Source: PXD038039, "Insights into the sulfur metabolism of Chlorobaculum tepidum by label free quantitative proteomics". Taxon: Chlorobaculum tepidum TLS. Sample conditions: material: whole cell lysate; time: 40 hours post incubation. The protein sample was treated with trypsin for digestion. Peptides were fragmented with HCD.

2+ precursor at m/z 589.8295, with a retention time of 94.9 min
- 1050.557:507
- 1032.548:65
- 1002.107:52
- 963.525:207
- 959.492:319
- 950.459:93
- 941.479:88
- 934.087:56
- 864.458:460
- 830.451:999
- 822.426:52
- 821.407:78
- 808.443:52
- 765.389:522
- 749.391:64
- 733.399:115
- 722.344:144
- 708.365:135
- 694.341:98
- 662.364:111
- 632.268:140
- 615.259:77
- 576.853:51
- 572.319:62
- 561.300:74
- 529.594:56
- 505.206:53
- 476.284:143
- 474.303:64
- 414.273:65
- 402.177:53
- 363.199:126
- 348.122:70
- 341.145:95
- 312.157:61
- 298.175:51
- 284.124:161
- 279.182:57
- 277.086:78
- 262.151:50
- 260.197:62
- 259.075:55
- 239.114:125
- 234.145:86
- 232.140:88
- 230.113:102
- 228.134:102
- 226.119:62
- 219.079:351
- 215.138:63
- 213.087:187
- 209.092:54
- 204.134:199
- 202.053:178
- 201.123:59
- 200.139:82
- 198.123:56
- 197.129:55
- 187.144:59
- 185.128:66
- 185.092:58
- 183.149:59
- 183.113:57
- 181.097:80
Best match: KSVVGFSLEGR 0.99
Elemental formula: C52H87N15O16 | Monoisotopic mass: 1177.6455 Da | Mass error: -0.9 ppm | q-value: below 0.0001 | Protein: Aminomethyltransferase (gcvT, Q8KBJ9) | Location: 282-292 | Observed mass: 1177.644 Da | Order not shown by the fragments: S7-E9, G10-R11
Annotated peaks: y2 (232.140), y5 (561.300), y6 (708.365), y7 (765.389), y8 (864.458), y9 (963.525), y10 (1050.557), b4 (414.273), y10-H2O (1032.548), b2-H2O (198.123), b3-NH3 (298.175)
Apparently also in the isolation window: AM[Oxidation]EPAWITSR, 2+, precursor 589.29. Ions: b2 (219.079), y2 (262.151), b3 (348.122), y3 (363.199), y4 (476.284), y5 (662.364), y6 (733.399), y7 (830.451), y8 (959.492)